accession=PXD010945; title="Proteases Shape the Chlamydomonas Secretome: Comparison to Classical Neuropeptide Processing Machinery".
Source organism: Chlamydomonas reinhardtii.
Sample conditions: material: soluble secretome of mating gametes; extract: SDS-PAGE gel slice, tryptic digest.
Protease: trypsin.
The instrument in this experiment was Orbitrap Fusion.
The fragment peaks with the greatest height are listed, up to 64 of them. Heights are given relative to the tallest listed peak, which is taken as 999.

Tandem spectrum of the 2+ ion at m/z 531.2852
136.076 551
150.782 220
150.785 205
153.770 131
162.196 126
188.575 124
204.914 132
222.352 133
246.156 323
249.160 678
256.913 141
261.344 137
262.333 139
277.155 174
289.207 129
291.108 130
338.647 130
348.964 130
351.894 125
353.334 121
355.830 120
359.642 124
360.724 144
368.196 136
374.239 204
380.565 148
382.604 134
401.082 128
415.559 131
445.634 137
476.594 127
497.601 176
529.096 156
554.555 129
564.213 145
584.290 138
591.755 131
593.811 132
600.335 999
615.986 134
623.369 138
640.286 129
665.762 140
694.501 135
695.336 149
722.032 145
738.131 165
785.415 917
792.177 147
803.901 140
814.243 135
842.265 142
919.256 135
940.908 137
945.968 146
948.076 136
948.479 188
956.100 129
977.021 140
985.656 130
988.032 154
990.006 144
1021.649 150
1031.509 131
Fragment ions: 374.239 [y(4)] | 600.335 [y(6)] | 785.415 [y(8)] | 948.479 [y(9)] | 277.155 [b(2)] | 249.160 [a(2)] | 136.076 [imm(Y)]
Top candidate: LYGQPELGGK
P(correct): 0.90
Modified residues: none
Elemental formula: C48H76N12O15
Share of listed intensity explained: 31%
Cleavages seen: 4 of 9
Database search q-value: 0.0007
Species: Chlamydomonas reinhardtii
Measured neutral mass: 1060.556 Da
Residues the ladder does not order: G3-Q4, P5-E6, L7-K10